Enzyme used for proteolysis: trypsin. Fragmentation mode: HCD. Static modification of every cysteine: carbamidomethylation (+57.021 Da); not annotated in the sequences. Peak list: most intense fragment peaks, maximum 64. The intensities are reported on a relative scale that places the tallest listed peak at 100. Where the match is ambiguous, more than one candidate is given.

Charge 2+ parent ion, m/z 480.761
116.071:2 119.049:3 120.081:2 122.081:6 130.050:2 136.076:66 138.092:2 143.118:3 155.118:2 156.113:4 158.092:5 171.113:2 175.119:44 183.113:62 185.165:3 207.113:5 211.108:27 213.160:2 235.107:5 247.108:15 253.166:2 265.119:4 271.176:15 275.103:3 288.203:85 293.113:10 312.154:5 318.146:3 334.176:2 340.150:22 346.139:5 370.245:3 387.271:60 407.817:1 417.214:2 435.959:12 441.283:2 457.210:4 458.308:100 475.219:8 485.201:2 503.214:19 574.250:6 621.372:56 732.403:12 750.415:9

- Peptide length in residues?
  8 residues in total.

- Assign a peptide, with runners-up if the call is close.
  (pyro)-QVEYAVLR
How sure: 99%
Close rivals: none close

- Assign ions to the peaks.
  * 458.308 = y4
* 288.203 = y2
* 136.076 = Y immonium
* 183.113 = a2
* 387.271 = y3
* 621.372 = y5
* 175.119 = y1
* 211.108 = b2
* 340.150 = b3
* 503.214 = b4
* 271.176 = y2-NH3
* 732.403 = y6-H2O
* 293.113 = internal-EY
* 750.415 = y6
* 475.219 = a4
* 574.250 = b5
* 312.154 = a3
* 158.092 = y1-NH3
* 207.113 = internal-YA-CO
* 235.107 = internal-YA
* 265.119 = internal-EY-CO
* 370.245 = y3-NH3
* 275.103 = internal-EY-H2O
* 185.165 = internal-VL-CO
* 143.118 = internal-AV-CO
* 171.113 = internal-AV
* 441.283 = y4-NH3
* 334.176 = internal-YAV
* 485.201 = b4-H2O
* 213.160 = internal-VL